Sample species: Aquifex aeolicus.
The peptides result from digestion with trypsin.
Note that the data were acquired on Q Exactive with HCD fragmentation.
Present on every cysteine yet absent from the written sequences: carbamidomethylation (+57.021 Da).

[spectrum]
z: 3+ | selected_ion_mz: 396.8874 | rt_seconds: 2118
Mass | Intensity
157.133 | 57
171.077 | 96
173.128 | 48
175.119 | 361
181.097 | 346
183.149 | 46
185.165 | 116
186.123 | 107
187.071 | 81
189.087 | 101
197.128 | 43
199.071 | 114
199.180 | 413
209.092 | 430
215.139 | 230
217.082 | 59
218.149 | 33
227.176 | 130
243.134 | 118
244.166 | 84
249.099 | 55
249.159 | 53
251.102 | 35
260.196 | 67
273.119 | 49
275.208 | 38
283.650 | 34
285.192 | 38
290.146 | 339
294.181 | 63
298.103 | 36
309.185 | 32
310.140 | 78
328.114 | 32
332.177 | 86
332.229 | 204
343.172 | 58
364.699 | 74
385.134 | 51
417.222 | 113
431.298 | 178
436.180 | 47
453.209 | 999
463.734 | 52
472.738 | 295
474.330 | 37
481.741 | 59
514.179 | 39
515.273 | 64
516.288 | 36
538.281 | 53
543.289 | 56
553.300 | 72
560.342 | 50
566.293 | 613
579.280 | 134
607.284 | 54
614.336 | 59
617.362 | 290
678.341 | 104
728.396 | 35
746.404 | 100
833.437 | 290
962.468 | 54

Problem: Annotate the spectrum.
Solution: 275.208 -> y2, 332.229 -> y3, 431.298 -> y4, 560.342 -> y5, 617.362 -> y6, 309.185 -> y6++, 746.404 -> y7, 833.437 -> y8, 417.222 -> y8++, 481.741 -> y9++, 538.281 -> y10++, 227.176 -> b2, 728.396 -> y7-H2O, 364.699 -> y7-H2O++, 472.738 -> y9-H2O++, 199.180 -> a2, 285.192 -> internal VGK

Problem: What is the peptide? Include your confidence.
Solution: LLESEGEVGKK
Confidence: very strong